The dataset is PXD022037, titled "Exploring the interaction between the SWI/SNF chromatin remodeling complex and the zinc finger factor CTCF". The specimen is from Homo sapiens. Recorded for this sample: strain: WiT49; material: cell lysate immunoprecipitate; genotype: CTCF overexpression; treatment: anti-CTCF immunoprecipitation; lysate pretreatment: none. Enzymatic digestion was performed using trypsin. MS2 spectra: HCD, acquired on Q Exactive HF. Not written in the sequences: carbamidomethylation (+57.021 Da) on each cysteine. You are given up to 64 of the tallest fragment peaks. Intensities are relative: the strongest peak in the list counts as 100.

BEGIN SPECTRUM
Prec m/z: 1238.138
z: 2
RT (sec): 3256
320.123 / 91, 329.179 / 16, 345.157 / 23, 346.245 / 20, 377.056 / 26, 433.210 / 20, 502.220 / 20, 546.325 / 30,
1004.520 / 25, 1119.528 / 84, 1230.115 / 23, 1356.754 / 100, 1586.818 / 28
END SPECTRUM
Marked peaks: y3 +AKK (346.245), y5 +AE (546.325), y13 (1356.754), y15 +DD (1586.818), b3 +N(deam)GF (320.123), b4 +I (433.210), b9 (1004.520), b10 +D (1119.528)
Top hit: N(deam)GFIQSLKDDPSQSANLLAEAKK (0.90)
Chemical formula: C107H175N29O38
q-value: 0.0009
From protein: Immunoglobulin G-binding protein A (spa, P38507)
Neutral mass: 2474.261 Da
Stretches of unproven order: N1-F3, Q5-K8, P11-L18, A19-E20, A21-K23